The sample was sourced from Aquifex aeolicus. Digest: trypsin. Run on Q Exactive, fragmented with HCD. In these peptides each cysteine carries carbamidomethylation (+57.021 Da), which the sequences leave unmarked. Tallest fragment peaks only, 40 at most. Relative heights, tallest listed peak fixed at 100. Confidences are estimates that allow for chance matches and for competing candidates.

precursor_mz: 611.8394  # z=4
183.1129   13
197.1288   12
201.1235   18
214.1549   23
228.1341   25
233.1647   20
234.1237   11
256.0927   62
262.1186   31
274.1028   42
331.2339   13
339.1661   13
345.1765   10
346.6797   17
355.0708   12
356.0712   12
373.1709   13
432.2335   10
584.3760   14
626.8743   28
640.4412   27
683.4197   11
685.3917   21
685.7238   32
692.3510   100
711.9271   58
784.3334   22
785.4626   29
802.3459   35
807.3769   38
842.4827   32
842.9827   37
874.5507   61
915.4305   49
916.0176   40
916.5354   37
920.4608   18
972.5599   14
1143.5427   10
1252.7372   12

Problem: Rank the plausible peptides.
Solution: GSEVQIFNFGISYKPHPLVALK, probability 99%

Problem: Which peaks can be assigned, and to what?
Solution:
256.0927	b3-H2O
874.5507	y8
711.9271	y13++
274.1028	b3
916.0176	y16++
842.9827	y15++ iso1
842.4827	y15++
262.1186	internal-FN
785.4626	y14++
626.8743	y11++
640.4412	y6
228.1341	internal-VQ
201.1235	internal-IS
972.5599	y17++
373.1709	b4
183.1129	internal-IS-H2O
331.2339	y3
1252.7372	y11
683.4197	y12++
234.1237	internal-FN-CO
345.1765	a4
Likely co-fragmented peptide: NREDWTLIDPYWAR, 3+, precursor 612.30. Ions: y3 432.2335, y5 692.3510, b6 802.3459, y6 807.3769, b7 915.4305, y7 920.4608, b9 1143.5427